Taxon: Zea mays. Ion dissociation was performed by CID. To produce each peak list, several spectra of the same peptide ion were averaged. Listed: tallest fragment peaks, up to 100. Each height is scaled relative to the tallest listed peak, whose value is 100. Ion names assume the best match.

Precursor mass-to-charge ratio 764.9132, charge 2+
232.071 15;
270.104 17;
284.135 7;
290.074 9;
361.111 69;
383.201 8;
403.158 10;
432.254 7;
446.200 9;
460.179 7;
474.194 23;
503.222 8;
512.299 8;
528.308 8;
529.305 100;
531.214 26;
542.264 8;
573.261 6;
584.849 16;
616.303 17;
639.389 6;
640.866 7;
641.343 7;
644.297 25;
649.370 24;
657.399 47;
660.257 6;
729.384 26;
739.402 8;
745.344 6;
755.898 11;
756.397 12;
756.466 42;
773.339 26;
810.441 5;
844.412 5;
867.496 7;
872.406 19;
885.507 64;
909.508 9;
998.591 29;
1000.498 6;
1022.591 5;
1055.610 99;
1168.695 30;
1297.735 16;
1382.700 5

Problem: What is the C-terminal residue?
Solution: Lysine (K).

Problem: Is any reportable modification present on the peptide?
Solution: Yes, the peptide bears carbamidomethylation on C2.

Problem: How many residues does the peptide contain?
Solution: A total of 13 residues.

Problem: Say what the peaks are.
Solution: 432.254 y3 +WVK | 529.305 y4 +P | 657.399 y5 +K | 756.466 y6 +V | 885.507 y7 +E | 998.591 y8 +L | 1055.610 y9 +G | 528.308 y9(2+) | 1168.695 y10 +L | 584.849 y10(2+) | 1297.735 y11 +E | 649.370 y11(2+) | 729.384 y12(2+) +C[Carbamidomethyl] | 232.071 b2 +AC[Carbamidomethyl] | 361.111 b3 +E | 474.194 b4 +L | 531.214 b5 +G | 644.297 b6 +L | 773.339 b7 +E | 872.406 b8 +V | 1000.498 b9 +K | 1382.700 b12 +PWV | 867.496 y7-18 | 446.200 a4 | 503.222 a5 | 616.303 a6 | 745.344 a7 | 844.412 a8 | 755.898 precursor-18(2+) | 284.135 int PW | 290.074 int C[Carbamidomethyl]E | 383.201 int PWV | 403.158 int C[Carbamidomethyl]EL | 460.179 int C[Carbamidomethyl]ELG | 756.397 precursor-18(2+) iso1

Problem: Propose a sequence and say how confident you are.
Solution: AC[Carbamidomethyl]ELGLEVKPWVK
Confidence in the match: 0.99

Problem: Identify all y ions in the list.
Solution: y3, y4, y5, y6, y7, y8, y9, y10, y11 and y12.

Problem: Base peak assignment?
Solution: m/z 529.305 is assigned as y4, that is, the last 4 residues (PWVK), charge 1+.